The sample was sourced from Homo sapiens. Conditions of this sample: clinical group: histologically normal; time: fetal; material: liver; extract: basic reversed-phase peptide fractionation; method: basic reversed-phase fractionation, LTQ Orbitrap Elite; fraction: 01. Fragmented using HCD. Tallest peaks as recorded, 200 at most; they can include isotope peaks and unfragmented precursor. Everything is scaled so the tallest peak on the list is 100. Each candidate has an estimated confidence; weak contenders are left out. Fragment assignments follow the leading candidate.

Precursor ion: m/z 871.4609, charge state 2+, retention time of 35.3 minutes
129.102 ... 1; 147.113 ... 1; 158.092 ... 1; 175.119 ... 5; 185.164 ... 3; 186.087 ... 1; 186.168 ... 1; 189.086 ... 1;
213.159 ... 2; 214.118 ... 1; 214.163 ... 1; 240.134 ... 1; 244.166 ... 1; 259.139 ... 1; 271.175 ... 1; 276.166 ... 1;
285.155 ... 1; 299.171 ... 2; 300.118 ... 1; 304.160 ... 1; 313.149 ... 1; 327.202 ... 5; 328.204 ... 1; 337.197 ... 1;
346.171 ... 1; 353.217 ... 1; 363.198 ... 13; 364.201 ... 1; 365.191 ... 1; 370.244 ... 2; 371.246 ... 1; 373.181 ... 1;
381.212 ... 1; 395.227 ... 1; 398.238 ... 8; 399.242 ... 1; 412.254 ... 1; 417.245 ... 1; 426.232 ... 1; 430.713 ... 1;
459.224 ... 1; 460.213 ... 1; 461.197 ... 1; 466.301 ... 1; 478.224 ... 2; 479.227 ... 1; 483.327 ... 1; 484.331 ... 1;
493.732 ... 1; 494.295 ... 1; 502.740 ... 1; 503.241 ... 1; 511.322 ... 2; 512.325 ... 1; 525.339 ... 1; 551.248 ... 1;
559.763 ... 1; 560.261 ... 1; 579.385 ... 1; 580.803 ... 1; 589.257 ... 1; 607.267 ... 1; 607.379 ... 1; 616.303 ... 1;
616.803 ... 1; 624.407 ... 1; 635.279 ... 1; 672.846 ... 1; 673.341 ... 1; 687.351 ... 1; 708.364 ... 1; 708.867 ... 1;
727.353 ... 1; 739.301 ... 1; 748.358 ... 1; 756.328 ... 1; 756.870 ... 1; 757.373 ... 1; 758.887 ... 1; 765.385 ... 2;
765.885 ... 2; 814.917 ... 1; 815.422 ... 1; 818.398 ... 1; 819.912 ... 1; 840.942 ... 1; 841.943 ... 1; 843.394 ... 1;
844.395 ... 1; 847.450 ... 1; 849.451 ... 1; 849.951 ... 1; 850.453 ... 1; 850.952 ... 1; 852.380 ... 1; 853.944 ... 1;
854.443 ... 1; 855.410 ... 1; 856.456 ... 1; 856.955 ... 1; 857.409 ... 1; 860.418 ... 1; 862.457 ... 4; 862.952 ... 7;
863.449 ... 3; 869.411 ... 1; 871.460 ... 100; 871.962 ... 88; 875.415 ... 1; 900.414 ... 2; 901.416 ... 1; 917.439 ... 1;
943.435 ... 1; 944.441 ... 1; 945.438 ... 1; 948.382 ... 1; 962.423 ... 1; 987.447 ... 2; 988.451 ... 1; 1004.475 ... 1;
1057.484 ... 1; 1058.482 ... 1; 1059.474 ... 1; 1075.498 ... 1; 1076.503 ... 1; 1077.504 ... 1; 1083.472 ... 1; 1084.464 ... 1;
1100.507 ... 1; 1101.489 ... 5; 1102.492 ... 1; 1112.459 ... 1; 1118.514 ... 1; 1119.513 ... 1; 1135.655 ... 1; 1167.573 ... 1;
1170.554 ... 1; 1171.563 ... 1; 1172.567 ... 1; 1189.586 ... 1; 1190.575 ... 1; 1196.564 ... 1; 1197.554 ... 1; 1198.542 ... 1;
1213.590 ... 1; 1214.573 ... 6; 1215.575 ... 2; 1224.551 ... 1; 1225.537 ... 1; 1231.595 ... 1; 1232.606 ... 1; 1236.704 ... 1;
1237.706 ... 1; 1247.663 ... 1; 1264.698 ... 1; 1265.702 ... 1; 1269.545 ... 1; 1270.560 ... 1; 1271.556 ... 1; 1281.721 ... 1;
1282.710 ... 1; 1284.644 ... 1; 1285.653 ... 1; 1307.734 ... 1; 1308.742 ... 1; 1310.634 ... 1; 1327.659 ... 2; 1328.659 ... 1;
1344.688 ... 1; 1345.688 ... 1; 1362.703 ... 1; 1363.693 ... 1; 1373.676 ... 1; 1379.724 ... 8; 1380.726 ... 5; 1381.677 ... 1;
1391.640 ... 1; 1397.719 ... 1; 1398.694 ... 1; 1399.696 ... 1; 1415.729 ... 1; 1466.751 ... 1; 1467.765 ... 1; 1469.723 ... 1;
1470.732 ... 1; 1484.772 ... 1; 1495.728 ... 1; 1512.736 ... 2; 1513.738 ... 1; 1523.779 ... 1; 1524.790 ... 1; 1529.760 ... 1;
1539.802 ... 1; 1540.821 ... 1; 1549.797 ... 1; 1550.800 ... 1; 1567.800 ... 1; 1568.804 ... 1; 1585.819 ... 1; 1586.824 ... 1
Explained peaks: [(175.119, "y(1)+"), (276.166, "y(2)+"), (363.198, "y(3)+"), (478.224, "y(4)+"), (607.267, "y(5)+"), (860.418, "y(7)+"), (917.439, "y(8)+"), (459.224, "y(8)++"), (1004.475, "y(9)+"), (502.740, "y(9)++"), (1118.514, "y(10)+"), (559.763, "y(10)++"), (1231.595, "y(11)+"), (616.303, "y(11)++"), (1344.688, "y(12)+"), (672.846, "y(12)++"), (1415.729, "y(13)+"), (708.364, "y(13)++"), (1529.760, "y(14)+"), (765.385, "y(14)++"), (814.917, "y(15)++"), (213.159, "b(2)+"), (327.202, "b(3)+"), (398.238, "b(4)+"), (511.322, "b(5)+"), (624.407, "b(6)+"), (1135.655, "b(11)+"), (1264.698, "b(12)+"), (1379.724, "b(13)+"), (1466.751, "b(14)+"), (1567.800, "b(15)+"), (158.092, "y(1)-NH3+"), (259.139, "y(2)-NH3+"), (346.171, "y(3)-NH3+"), (460.213, "y(4)-H2O+"), (461.197, "y(4)-NH3+"), (589.257, "y(5)-H2O+"), (843.394, "y(7)-NH3+"), (900.414, "y(8)-NH3+"), (987.447, "y(9)-NH3+"), (493.732, "y(9)-H2O++"), (1100.507, "y(10)-H2O+"), (1101.489, "y(10)-NH3+"), (551.248, "y(10)-NH3++"), (1213.590, "y(11)-H2O+"), (1214.573, "y(11)-NH3+"), (1327.659, "y(12)-NH3+"), (1397.719, "y(13)-H2O+"), (1398.694, "y(13)-NH3+"), (1512.736, "y(14)-NH3+"), (756.870, "y(14)-NH3++"), (381.212, "b(4)-NH3+"), (494.295, "b(5)-NH3+"), (607.379, "b(6)-NH3+"), (1247.663, "b(12)-NH3+"), (1362.703, "b(13)-NH3+"), (1549.797, "b(15)-H2O+"), (185.164, "a(2)+"), (370.244, "a(4)+"), (483.327, "a(5)+"), (1236.704, "a(12)+"), (1539.802, "a(15)+"), (862.457, "prec-H2O++"), (862.952, "prec-NH3++"), (871.460, "prec++"), (186.087, "NA internal"), (189.086, "ST internal"), (214.118, "VN internal"), (285.155, "VNA internal"), (299.171, "NAI internal"), (412.254, "NAII internal"), (186.168, "a(2)+ isotope"), (214.163, "b(2)+ isotope"), (328.204, "b(3)+ isotope"), (364.201, "y(3)+ isotope"), (371.246, "a(4)+ isotope"), (399.242, "b(4)+ isotope"), (479.227, "y(4)+ isotope"), (484.331, "a(5)+ isotope"), (503.241, "y(9)++ isotope"), (512.325, "b(5)+ isotope"), (560.261, "y(10)++ isotope"), (616.803, "y(11)++ isotope"), (673.341, "y(12)++ isotope"), (708.867, "y(13)++ isotope"), (757.373, "y(14)-NH3++ isotope"), (765.885, "y(14)++ isotope"), (815.422, "y(15)++ isotope"), (844.395, "y(7)-NH3+ isotope"), (863.449, "prec-NH3++ isotope"), (871.962, "prec++ isotope"), (901.416, "y(8)-NH3+ isotope"), (988.451, "y(9)-NH3+ isotope"), (1102.492, "y(10)-NH3+ isotope"), (1119.513, "y(10)+ isotope"), (1215.575, "y(11)-NH3+ isotope"), (1232.606, "y(11)+ isotope"), (1237.706, "a(12)+ isotope"), (1265.702, "b(12)+ isotope"), (1328.659, "y(12)-NH3+ isotope"), (1345.688, "y(12)+ isotope"), (1380.726, "b(13)+ isotope"), (1399.696, "y(13)-NH3+ isotope"), (1467.765, "b(14)+ isotope"), (1513.738, "y(14)-NH3+ isotope"), (1550.800, "b(15)-H2O+ isotope"), (1568.804, "b(15)+ isotope")]
Candidate peptides:
1. LVNAIINSGPREDSTR [99%]
PTMs: none; Formula: C72H124N24O26; Matched intensity: 90%; Cleavages seen: 14 of 15; Organism: Homo sapiens